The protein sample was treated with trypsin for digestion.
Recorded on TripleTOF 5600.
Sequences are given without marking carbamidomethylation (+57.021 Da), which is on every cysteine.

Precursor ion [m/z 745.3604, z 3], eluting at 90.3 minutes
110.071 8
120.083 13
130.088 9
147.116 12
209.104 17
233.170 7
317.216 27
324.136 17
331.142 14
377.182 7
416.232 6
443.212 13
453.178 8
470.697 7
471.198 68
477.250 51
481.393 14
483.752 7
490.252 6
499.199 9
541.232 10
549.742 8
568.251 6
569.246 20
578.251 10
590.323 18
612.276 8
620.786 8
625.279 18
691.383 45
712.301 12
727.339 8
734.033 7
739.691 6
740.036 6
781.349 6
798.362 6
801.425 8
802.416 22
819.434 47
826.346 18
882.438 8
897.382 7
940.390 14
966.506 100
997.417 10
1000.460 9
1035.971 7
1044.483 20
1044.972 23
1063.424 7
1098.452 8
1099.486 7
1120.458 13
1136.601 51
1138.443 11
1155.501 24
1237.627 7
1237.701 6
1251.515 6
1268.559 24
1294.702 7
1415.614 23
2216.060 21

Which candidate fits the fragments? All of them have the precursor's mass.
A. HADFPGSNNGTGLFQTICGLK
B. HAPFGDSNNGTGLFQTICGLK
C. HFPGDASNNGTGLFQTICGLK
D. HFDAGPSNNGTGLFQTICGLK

Option: A; peptide: HADFPGSNNGTGLFQTICGLK. The matched b and y ions number 28 for A, 24 for B, 23 for C and 25 for D.

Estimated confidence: 99%
Peak annotations: 966.506 y8+, 471.198 b4+, 477.250 y4+, 1136.601 y10+, 819.434 y7+, 691.383 y6+, 317.216 y3+, 1155.501 b12+, 1268.559 b13+, 1415.614 b14+, 802.416 y7-NH3+, 569.246 b12-H2O++, 1044.483 b20++, 625.279 b6+, 590.323 y5+, 826.346 b8+, 209.104 b2+, 324.136 b3+, 331.142 int. ICG, 940.390 b9+, 120.083 immonium F, 712.301 b7+, 147.116 y1+, 1138.443 b12-NH3+, 578.251 b12++, 997.417 b10+, 130.088 y1-NH3+, 882.438 y17++, 1098.452 b11+, 801.425 y7-H2O+, 110.071 immonium H, 549.742 b11++, 1294.702 y12+, 377.182 int. FQT, 470.697 b9++, 483.752 y8++, 1035.971 b20-NH3++, 739.691 parent-NH3+++, 568.251 b5+, 1251.515 b13-NH3+